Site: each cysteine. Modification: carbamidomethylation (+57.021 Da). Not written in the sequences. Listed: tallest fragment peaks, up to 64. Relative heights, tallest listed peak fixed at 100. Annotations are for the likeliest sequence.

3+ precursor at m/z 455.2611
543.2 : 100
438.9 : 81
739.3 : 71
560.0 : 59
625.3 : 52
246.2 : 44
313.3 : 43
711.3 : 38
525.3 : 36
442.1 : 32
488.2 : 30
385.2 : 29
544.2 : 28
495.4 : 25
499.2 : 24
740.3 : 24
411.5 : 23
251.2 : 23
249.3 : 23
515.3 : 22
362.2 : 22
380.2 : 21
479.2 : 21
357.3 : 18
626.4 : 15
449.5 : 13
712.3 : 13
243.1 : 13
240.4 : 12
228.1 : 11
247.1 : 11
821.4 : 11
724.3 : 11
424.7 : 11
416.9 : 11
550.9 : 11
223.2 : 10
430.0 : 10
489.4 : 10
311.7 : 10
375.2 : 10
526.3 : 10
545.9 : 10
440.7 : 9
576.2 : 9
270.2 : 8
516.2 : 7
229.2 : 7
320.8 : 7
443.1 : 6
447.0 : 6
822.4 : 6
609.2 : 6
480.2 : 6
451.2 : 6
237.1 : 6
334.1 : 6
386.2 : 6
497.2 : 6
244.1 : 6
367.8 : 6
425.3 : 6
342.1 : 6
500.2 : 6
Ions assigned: {"246.2": "y2+ +VK", "375.2": "y3+ +E", "488.2": "y4+ +L", "625.3": "y5+ +H", "313.3": "y5++", "724.3": "y6+ +V", "821.4": "y7+ +P", "411.5": "y7++", "270.2": "b2+ +RL", "385.2": "b3+ +D", "442.1": "b4+ +G", "543.2": "b5+ +T", "320.8": "b6++ +P", "739.3": "b7+ +V", "438.9": "b8++ +H", "495.4": "b9++ +L", "560.0": "b10++ +E", "609.2": "b11++ +V", "228.1": "y2-H2O+", "425.3": "b4-NH3+", "525.3": "b5-H2O+", "311.7": "b6-H2O++", "550.9": "b10-H2O++", "449.5": "p-H2O+++", "386.2": "b3+ isotope", "443.1": "b4+ isotope", "489.4": "y4+ isotope", "526.3": "b5-H2O+ isotope", "544.2": "b5+ isotope", "626.4": "y5+ isotope", "740.3": "b7+ isotope", "822.4": "y7+ isotope"}
Match: RLDGTPVHLEVK [very strong]
PTMs: none
Molecular formula: C60H102N18O18
Theoretical neutral mass: 1362.7619 Da
Source protein: Sporulation kinase A (kinA, P16497)
Residues: 222-233
Species: Bacillus subtilis
Precursor neutral mass: 1362.761 Da
Residues the ladder does not order: R1-L2

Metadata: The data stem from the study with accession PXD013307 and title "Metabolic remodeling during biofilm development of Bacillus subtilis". The specimen is from Bacillus subtilis subsp. subtilis NCIB 3610 = ATCC 6051 = DSM 10. Sample details: strain: NCIB 3610; material: pellicle biofilm cells; time: 32 h. Digestion: trypsin. Frag. method: HCD. MS2 resolution: low (0.5 m/z tolerance).